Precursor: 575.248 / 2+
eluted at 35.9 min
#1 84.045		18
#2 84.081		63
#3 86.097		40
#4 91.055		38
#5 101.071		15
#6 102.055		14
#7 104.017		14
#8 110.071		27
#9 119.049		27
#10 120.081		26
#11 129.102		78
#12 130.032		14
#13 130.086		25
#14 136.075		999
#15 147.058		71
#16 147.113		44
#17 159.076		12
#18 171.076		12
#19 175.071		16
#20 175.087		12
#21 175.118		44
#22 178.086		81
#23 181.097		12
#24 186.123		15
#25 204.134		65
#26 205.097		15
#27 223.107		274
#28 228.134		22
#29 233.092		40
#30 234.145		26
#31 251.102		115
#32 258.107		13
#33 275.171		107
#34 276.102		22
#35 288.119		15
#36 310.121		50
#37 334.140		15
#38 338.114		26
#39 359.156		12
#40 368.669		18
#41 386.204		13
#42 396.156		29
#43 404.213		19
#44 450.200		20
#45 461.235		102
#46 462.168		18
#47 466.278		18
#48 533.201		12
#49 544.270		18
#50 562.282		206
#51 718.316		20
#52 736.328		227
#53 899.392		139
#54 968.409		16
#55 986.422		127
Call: YSYC(+71.04)TGEAGK - fairly confident
Monoisotopic mass: 1148.4808 Da | Matched intensity: 84% | Bonds covered: 9 of 9 | From protein: Pre-mRNA-splicing factor SLU7 (Slu7, Q8BHJ9) | Location: 452-461 | Taxon: Mus musculus | Order not fixed by the main ion series: none
Peaks accounted for: 147.113 y(1), 204.134 y(2), 275.171 y(3), 404.213 y(4), 461.235 y(5), 562.282 y(6), 736.328 y(7), 368.669 y(7)^2, 899.392 y(8), 450.200 y(8)^2, 986.422 y(9), 251.102 b(2), 129.102 y(1)-18, 130.086 y(1)-17, 186.123 y(2)-18, 386.204 y(4)-18, 544.270 y(6)-18, 718.316 y(7)-18, 968.409 y(9)-18, 233.092 b(2)-18, 396.156 b(3)-18, 223.107 a(2), 159.076 internal TG, 258.107 internal GEA, 276.102 internal C(+71.04)T, 288.119 internal TGE, 310.121 internal YC(+71.04)-28, 338.114 internal YC(+71.04), 359.156 internal TGEA, 462.168 internal C(+71.04)TGE, 84.045 imm. E-18, 84.081 imm. K-17, 102.055 imm. E, 136.075 imm. Y

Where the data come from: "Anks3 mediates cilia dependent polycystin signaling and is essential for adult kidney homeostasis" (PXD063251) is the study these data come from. Sample species: Mus musculus. The sample: strain: Pkd1 flox/flox; Pax8rtTA; TetOCre; material: primary kidney cell culture; extract: anti-Anks3 immunoprecipitate, 75 kDa gel band. Enzyme used for proteolysis: trypsin. The instrument used was Q Exactive Plus.